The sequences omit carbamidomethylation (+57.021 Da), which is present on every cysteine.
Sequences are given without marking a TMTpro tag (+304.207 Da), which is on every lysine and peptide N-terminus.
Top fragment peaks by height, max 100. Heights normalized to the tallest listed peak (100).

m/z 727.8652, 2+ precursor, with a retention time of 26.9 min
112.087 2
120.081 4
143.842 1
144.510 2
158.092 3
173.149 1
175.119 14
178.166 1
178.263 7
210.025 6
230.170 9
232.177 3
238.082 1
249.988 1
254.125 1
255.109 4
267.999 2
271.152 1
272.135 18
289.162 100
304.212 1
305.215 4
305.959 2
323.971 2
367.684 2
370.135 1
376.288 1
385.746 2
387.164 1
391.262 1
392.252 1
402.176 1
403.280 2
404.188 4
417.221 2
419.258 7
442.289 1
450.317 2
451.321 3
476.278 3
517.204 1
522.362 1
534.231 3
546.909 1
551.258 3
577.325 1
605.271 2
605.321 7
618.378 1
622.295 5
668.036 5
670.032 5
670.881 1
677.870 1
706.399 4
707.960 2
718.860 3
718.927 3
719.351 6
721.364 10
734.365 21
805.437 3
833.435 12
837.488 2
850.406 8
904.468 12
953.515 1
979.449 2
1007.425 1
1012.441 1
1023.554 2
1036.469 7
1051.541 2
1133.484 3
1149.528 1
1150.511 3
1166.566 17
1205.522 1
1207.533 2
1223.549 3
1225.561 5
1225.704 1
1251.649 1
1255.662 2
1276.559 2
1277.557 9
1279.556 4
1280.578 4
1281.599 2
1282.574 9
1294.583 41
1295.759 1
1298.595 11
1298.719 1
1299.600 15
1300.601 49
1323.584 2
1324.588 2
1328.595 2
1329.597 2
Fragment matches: 112.087 = imm. R-NH3, 120.081 = imm. F, 158.092 = y1-NH3, 175.119 = y1, 271.152 = y2-H2O, 272.135 = y2-NH3, 289.162 = y2, 305.215 = cleaved tag, 387.164 = y3-NH3, 391.262 = a1, 404.188 = y3, 419.258 = b1, 476.278 = b2, 534.231 = y4-NH3, 551.258 = y4, 577.325 = a3, 605.271 = y5-NH3, 605.321 = b3, 622.295 = y5, 718.860 = parent-H2O++, 719.351 = parent-NH3++, 721.364 = y6, 734.365 = b4, 805.437 = a5, 833.435 = b5, 850.406 = y7, 904.468 = b6, 979.449 = y8, 1036.469 = y9, 1051.541 = b7, 1166.566 = b8
Top hit: NGEEVAFDNR
Confidence in the match: 99%
Alternatives: none
Error: +2.5 ppm; Explained intensity: 51%; Bonds covered: 9 of 9; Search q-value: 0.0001; Protein: Titin (Ttn, A2ASS6); Organism: Mus musculus; Observed mass: 1453.716 Da; Order not fixed by the main ion series: none

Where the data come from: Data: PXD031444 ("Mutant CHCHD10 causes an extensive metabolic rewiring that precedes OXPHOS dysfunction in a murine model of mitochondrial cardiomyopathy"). Organism of origin: Mus musculus. Sample details: material: heart. The proteins were cleaved with trypsin. Recorded with HCD fragmentation (instrument: Orbitrap Fusion Lumos).